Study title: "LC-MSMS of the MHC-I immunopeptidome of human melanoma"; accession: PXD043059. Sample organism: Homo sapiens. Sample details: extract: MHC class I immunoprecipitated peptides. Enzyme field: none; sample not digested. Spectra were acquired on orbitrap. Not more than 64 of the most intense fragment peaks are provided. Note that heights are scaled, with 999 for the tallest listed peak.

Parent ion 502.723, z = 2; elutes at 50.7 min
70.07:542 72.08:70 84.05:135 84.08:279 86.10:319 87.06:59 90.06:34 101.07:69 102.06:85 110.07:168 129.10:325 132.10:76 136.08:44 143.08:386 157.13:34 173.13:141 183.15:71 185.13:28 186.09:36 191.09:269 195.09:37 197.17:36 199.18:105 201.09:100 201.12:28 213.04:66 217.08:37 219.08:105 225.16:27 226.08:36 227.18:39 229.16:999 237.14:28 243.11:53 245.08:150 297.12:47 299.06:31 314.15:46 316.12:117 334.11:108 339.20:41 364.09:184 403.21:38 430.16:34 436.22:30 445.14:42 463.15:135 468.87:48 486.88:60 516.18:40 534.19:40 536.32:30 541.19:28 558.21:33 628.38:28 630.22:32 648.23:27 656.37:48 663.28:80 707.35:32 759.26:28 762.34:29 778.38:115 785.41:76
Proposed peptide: SMDEANQPL
Est. probability: 99%
Modifications: none
Molecular formula: C40H65N11O17S
Matched intensity: 56%
Backbone bonds with an ion: 7 of 8
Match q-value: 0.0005
From protein: 5,6-dihydroxyindole-2-carboxylic acid oxidase (TYRP1, P17643)
Location: 506-514
Protein's organism: Homo sapiens
Neutral mass: 1003.431 Da
Residues whose order the peaks leave open: S1-M2
Identified fragments:
- 132.10: y1
- 229.16: y2
- 219.08: b2
- 334.11: b3
- 463.15: b4
- 534.19: b5
- 648.23: b6
- 339.20: y3-H2O
- 445.14: b4-H2O
- 516.18: b5-H2O
- 630.22: b6-H2O
- 759.26: b7-NH3
- 191.09: a2
- 186.09: int AN
- 201.09: int EA
- 217.08: int DE-CO
- 243.11: int NQ
- 245.08: int DE
- 314.15: int ANQ
- 316.12: int DEA
- 430.16: int DEAN
- 70.07: imm P
- 84.05: imm E-H2O
- 86.10: imm L/I
- 87.06: imm N
- 101.07: imm Q
- 102.06: imm E